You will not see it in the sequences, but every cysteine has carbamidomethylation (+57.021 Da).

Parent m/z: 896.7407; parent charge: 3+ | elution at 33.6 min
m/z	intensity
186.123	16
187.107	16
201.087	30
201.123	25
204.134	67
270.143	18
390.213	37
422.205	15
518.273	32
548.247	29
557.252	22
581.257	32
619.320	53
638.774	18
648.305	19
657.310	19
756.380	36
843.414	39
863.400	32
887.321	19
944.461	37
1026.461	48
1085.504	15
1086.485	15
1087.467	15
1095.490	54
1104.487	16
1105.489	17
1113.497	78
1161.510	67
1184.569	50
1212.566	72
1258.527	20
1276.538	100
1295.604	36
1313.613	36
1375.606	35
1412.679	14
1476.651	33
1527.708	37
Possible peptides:
1. AEGNSRFTYSVTVDGCTSHTGAWGK (confident, 99%)
Calculated monoisotopic mass: 2687.2034 Da
Backbone bonds with an ion: 16 of 24
From protein: Collagen alpha-1(I) chain (COL1A1, P02452)
Protein positions: 1400-1424
Fragment matches:
m/z 1276.538: y12
m/z 1113.497: b10
m/z 1212.566: b11
m/z 204.134: y2
m/z 1161.510: y11
m/z 1095.490: b10-H2O
m/z 619.320: y6
m/z 1184.569: a11
m/z 1026.461: b9
m/z 843.414: y8
m/z 1527.708: b14
m/z 390.213: y3
m/z 944.461: y9
m/z 1313.613: b12
m/z 1295.604: b12-H2O
m/z 756.380: y7
m/z 1375.606: y13
m/z 1476.651: y14
m/z 863.400: b8
m/z 518.273: y5
m/z 581.257: y11++
m/z 201.087: b2
m/z 548.247: b10-H2O++
m/z 201.123: internal VT
m/z 557.252: b10++
m/z 1258.527: y12-H2O
m/z 648.305: b12-H2O++
m/z 657.310: b12++
m/z 638.774: y12++
m/z 1105.489: b21-H2O++
m/z 1104.487: y10
m/z 187.107: y2-NH3
m/z 186.123: y2-H2O
m/z 422.205: y8++
m/z 1085.504: a10
m/z 1086.485: y10-H2O
m/z 1087.467: y10-NH3
m/z 1412.679: b13

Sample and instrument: The sample was taken from Homo sapiens. Conditions of this sample: strain: primary adipose-derived stem cells; medium: StemPro E8 serum- and albumin-free medium; time: 24 h preconditioning; method: nanoUPLC C18 reversed phase, Q Exactive Plus, positive mode, label-free. The enzyme used for digestion was trypsin. MS/MS fragmentation: HCD.